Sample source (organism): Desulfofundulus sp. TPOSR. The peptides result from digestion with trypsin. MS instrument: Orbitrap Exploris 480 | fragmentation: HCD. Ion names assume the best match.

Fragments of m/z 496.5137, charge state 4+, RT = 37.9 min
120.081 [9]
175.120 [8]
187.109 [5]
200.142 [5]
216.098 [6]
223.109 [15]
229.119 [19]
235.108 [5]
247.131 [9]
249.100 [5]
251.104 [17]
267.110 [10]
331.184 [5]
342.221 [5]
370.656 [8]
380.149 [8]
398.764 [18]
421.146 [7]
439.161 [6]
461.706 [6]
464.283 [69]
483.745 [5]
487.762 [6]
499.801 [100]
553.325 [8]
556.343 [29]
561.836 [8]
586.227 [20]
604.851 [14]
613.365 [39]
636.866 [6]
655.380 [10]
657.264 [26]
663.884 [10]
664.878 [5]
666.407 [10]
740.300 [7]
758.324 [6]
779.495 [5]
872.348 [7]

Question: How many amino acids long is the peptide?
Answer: 18 residues long.

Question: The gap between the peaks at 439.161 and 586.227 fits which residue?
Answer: The residue matching the gap of 147.066 is phenylalanine (F), residue mass 147.068.

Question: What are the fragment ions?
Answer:
| m/z | ion |
|---|---|
| 120.081 | immonium F |
| 175.120 | y1 |
| 216.098 | TN internal |
| 249.100 | b2-H2O |
| 267.110 | b2 |
| 342.221 | y6²⁺ |
| 370.656 | b7-H2O²⁺ |
| 398.764 | y7²⁺ |
| 421.146 | b4-H2O |
| 439.161 | b4 |
| 464.283 | y8²⁺ |
| 499.801 | y9²⁺ |
| 553.325 | y5-NH3 |
| 556.343 | y10²⁺ |
| 586.227 | b5 |
| 604.851 | y11-NH3²⁺ |
| 613.365 | y11²⁺ |
| 655.380 | y12-NH3²⁺ |
| 657.264 | b6 |
| 663.884 | y12²⁺ |
| 666.407 | y6-NH3 |
| 740.300 | b7-H2O |
| 779.495 | y7-NH3 |
| 872.348 | b8 |

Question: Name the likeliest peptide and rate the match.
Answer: EHGDFATNLAMLLARPAR - very high, 99%

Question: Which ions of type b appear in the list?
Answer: b2, b4, b5, b6 and b8.

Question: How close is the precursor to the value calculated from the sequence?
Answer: Calculated m/z: 496.5112; error: +5.1 ppm.

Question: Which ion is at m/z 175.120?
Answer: m/z 175.120, ion y1, the last residue (R), charge 1+.

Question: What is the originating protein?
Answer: Arginine--tRNA ligase (argS, A0A6N7IU58, Desulfofundulus thermobenzoicus), residues 46 to 63 (other genes whose proteins hold it: 1).